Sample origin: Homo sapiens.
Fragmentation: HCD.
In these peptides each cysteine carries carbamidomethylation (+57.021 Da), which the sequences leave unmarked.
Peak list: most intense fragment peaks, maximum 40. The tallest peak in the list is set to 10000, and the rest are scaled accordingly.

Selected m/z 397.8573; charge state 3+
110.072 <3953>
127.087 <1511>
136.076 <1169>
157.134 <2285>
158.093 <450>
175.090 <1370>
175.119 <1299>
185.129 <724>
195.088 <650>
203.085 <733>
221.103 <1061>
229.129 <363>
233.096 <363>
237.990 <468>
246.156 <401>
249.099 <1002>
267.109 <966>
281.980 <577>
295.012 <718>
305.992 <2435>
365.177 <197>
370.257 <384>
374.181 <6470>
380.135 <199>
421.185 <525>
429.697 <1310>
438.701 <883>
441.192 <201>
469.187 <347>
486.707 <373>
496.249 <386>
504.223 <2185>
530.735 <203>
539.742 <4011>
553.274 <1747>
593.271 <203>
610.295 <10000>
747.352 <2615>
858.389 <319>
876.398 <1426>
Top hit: LAMEHGGSYAR (confident)
Modifications: none
Theoretical neutral mass: 1190.5502 Da
Precursor mass error: -0.1 ppm
Protein: Plasmalemma vesicle-associated protein (PLVAP, Q9BX97)
Residues whose order the peaks leave open: S8-Y9
Annotated peaks:
110.072 <3953> immonium H
127.087 <1511> ?
136.076 <1169> immonium Y
157.134 <2285> a2
158.093 <450> y1-17
175.090 <1370> internal AM-28
175.119 <1299> y1
185.129 <724> b2
195.088 <650> internal HG
203.085 <733> internal AM
221.103 <1061> ?
229.129 <363> y2-17
233.096 <363> ?
237.990 <468> ?
246.156 <401> y2
249.099 <1002> internal EH-18
267.109 <966> internal EH
281.980 <577> ?
295.012 <718> ?
305.992 <2435> ?
365.177 <197> y7-18^2
370.257 <384> ?
374.181 <6470> y7^2
380.135 <199> ?
421.185 <525> ?
429.697 <1310> y8-18^2
438.701 <883> y8^2
441.192 <201> ?
469.187 <347> internal AMEH
486.707 <373> ?
496.249 <386> y4
504.223 <2185> y9^2
530.735 <203> y10-18^2
539.742 <4011> y10^2
553.274 <1747> y5
593.271 <203> y6-17
610.295 <10000> y6
747.352 <2615> y7
858.389 <319> y8-18
876.398 <1426> y8